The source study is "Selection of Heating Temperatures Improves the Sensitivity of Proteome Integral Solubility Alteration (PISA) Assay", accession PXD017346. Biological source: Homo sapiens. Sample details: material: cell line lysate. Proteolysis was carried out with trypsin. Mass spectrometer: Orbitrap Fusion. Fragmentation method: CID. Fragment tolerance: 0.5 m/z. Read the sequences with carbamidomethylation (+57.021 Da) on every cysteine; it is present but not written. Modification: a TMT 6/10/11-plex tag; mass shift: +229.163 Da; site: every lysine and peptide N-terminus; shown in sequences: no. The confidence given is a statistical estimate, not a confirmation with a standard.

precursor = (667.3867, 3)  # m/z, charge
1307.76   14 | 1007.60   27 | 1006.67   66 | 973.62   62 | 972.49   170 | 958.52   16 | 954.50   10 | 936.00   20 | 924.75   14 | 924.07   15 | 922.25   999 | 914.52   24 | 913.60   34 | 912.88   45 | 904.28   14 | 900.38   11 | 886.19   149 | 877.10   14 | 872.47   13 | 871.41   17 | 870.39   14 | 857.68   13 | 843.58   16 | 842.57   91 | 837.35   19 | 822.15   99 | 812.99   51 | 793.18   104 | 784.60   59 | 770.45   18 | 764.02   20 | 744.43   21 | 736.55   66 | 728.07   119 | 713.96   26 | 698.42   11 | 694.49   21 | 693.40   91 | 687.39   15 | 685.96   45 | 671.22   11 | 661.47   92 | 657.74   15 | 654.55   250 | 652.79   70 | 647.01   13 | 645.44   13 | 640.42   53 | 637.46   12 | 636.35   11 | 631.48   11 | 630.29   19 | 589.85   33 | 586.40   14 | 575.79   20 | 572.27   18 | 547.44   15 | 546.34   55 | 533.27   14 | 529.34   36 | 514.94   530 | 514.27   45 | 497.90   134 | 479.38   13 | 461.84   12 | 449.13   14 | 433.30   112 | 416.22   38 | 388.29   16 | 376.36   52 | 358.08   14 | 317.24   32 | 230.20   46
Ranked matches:
  SVLTGGLDALEFIGK with a sodium ion in place of a proton (+21.982 Da) (unlocalised) [0.90]
Species: Homo sapiens
Observed mass: 1999.138 Da
Peak identities: 317.24 [b_1], 376.36 [y_1], 433.30 [y_2], 497.90 [b_8++], 546.34 [y_3], 547.44 [y_3 iso1], 589.85 [b_10++], 654.55 [b_11++], 661.47 [precursor-H2O+++], 685.96 [y_11++], 693.40 [y_4], 694.49 [y_4 iso1], 728.07 [b_12++], 736.55 [y_12++], 744.43 [b_6], 793.18 [y_13++], 812.99 [b_14++], 842.57 [y_14++], 1006.67 [y_7], 1007.60 [y_7 iso1]